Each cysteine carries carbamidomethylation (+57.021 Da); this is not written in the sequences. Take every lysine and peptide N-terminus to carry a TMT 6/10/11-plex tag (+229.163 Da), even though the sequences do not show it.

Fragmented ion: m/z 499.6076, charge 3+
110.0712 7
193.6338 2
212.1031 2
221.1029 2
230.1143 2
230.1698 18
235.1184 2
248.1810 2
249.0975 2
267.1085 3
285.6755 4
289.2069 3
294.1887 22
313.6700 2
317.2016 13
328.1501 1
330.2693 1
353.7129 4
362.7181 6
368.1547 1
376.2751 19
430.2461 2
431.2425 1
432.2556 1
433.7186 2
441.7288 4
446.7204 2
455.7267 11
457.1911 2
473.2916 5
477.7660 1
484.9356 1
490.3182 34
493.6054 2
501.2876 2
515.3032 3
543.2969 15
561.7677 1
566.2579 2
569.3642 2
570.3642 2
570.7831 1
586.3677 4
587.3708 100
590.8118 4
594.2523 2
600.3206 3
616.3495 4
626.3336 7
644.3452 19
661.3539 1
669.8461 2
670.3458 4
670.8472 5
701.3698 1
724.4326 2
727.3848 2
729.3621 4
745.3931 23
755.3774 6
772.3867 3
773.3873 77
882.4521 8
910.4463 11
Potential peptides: {"SPETEHPNK": "confident"}
Molecular formula: C59[13C]8H107N15[15N]2O21
Calculated mass: 1495.8037 Da
Explained intensity: 88%
Backbone bonds with an ion: 7 of 8
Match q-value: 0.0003
Species: Arabidopsis thaliana
Measured neutral mass: 1495.801 Da
Stretches of unproven order: P2-E3
Fragment assignments:
376.2751 → y1
490.3182 → y2
587.3708 → y3
294.1887 → y3++
724.4326 → y4
362.7181 → y4++
477.7660 → y6++
590.8118 → y8++
317.2016 → b1
543.2969 → b3
644.3452 → b4
773.3873 → b5
910.4463 → b6
455.7267 → b6++
473.2916 → y2-NH3
569.3642 → y3-H2O
285.6755 → y3-NH3++
626.3336 → b4-H2O
755.3774 → b5-H2O
446.7204 → b6-H2O++
289.2069 → a1
515.3032 → a3
616.3495 → a4
745.3931 → a5
882.4521 → a6
493.6054 → p-H2O+++
212.1031 → int. PN
235.1184 → int. HP
249.0975 → int. EH-H2O
267.1085 → int. EH
328.1501 → int. PET
368.1547 → int. TEH
457.1911 → int. PETE
594.2523 → int. PETEH
110.0712 → imm. H
230.1698 → whole tag

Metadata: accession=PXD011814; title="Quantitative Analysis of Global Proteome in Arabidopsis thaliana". The analysed material came from Arabidopsis thaliana. Protease for the digest: trypsin. Instrument: Q Exactive; fragmentation: HCD.